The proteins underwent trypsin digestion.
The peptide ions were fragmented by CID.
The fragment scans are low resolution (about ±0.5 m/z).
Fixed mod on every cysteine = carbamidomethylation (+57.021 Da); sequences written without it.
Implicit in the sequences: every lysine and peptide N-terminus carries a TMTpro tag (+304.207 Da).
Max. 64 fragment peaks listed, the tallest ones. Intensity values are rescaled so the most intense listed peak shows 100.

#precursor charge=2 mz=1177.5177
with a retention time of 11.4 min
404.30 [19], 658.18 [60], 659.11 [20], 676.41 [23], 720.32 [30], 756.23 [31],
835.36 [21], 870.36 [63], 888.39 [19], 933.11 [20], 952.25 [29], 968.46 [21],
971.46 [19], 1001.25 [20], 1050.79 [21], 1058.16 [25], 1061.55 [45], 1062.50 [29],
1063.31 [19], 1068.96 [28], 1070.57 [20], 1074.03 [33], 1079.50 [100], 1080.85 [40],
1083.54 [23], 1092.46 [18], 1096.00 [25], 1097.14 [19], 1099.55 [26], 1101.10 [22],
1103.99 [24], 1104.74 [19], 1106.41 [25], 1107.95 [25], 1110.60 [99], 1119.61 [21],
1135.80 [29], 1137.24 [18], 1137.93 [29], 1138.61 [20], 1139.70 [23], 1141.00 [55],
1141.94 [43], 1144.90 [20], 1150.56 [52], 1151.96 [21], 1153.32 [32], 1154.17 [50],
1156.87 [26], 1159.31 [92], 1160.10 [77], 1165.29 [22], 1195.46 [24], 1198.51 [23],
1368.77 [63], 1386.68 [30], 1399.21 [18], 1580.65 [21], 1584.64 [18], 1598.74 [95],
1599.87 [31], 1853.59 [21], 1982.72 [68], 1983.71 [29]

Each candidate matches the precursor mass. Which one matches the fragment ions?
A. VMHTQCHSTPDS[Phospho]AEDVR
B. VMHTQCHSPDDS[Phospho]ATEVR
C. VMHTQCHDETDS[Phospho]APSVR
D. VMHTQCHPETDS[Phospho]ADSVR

Option A. Matched b and y ions stand at 9 for A, 5 for B, 4 for C and 4 for D.

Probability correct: 95%
Identified fragments: {"b11": 1598.74, "b15-H3PO4": 1982.72, "y8-H3PO4": 870.36, "y6-H3PO4": 658.18, "b6": 1061.55, "b11 iso1": 1599.87, "y6": 756.23, "b9": 1386.68, "b6 iso1": 1062.50, "b15-H3PO4 iso1": 1983.71, "y11-H3PO4": 1195.46, "b7": 1198.51, "b11-H2O": 1580.65, "y8": 968.46, "y6-H3PO4 iso1": 659.11, "y9-H3PO4": 971.46, "b1": 404.30, "y14-H3PO4": 1584.64}